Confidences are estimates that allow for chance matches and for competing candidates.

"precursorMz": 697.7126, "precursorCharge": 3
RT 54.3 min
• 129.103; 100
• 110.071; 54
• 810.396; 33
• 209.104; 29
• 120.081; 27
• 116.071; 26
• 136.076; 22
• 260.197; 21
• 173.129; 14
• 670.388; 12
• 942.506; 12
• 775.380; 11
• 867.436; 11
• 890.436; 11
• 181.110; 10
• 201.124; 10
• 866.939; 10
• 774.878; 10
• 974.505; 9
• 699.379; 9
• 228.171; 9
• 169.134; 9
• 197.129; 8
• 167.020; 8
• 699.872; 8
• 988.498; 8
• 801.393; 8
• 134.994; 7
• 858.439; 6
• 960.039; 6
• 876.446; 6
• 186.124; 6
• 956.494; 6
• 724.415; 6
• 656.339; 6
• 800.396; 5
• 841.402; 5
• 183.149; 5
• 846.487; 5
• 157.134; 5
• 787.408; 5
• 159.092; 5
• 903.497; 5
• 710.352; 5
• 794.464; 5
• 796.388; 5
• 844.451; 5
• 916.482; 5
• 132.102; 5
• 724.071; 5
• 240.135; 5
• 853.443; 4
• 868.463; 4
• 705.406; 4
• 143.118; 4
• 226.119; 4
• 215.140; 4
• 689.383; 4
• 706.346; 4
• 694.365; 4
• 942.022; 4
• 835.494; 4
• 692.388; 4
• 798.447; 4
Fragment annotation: [(132.102, "y(1) +L"), (260.197, "y(2) +K"), (835.494, "y(7)"), (942.022, "y(17)++"), (209.104, "b(2) +HA"), (705.406, "b(7)"), (710.352, "b(13)++"), (774.878, "b(14)++ +E"), (810.396, "b(15)++ +A"), (866.939, "b(16)++ +I"), (916.482, "b(17)++ +V"), (801.393, "b(15)-H2O++"), (181.110, "a(2)"), (226.119, "int AGP"), (110.071, "H immonium"), (136.076, "Y immonium"), (775.380, "b(14)++ iso1"), (867.436, "b(16)++ iso1")]
Likeliest peptide: HAGPITKHGEIDYEAIVKL (confidence 0.99)
Modifications: none
Monoisotopic mass: 2090.1160 Da
Matched intensity: 37%
Bond coverage: 9 of 18
Source protein: 26S proteasome regulatory subunit 10B (PSMC6, P62333)
Organism: Homo sapiens

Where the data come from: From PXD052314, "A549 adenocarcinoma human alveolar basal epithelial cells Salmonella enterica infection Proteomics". Organisms in this study: Escherichia coli and Homo sapiens. Recorded for this sample: strain: A549; material: cells. The peptides were measured without protease digestion. Measured on Orbitrap Exploris 480 (HCD).